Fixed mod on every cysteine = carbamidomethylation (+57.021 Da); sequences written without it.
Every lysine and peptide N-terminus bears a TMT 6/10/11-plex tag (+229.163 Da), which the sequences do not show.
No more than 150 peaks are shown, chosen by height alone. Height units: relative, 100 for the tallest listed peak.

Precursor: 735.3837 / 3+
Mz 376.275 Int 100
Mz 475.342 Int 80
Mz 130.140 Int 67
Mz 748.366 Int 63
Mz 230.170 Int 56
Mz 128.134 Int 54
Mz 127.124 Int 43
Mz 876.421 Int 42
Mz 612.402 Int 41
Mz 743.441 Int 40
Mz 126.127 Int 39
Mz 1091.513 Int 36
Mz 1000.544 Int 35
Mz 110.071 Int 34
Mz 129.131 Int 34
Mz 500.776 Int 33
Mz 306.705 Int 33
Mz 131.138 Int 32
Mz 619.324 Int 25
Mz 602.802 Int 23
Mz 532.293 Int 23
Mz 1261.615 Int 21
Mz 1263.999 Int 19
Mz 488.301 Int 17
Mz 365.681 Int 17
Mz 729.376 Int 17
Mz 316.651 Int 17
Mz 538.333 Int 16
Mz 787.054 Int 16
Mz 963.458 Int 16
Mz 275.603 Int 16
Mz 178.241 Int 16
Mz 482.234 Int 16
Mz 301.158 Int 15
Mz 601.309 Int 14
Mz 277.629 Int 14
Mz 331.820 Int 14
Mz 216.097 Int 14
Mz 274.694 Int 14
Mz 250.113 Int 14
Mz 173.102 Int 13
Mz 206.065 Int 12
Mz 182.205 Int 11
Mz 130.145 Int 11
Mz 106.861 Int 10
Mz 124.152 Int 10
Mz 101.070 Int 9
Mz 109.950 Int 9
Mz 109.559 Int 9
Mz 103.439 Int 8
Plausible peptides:
* SNTSEQSQLGAEMHVK: very strong, 99%
PTMs: only the fixed ones; Formula: C86[13C]8H156N24[15N]2O32S; Share of listed intensity explained: 76%; Bond coverage: 12 of 15; Organism: Felis catus
Ion assignments:
mz,ion
101.070,imm(Q)
110.071,imm(H)
126.127,reporter ion
127.124,reporter ion
128.134,reporter ion
129.131,reporter ion
130.140,reporter ion
130.145,reporter ion
131.138,reporter ion
216.097,int(NT)
230.170,cleaved tag
306.705,y3(2+)
376.275,y1
475.342,y2
500.776,y7(2+)
532.293,b3
601.309,b4-H2O
612.402,y3
619.324,b4
729.376,precursor-H2O(3+)
743.441,y4
748.366,b5
876.421,b6
963.458,b7
1000.544,y7
1091.513,b8
1261.615,b10

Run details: Sample source (organism): Felis catus. Experimental condition: material: kidney cortex. Digestion enzyme: trypsin. Spectra from Orbitrap Fusion Lumos.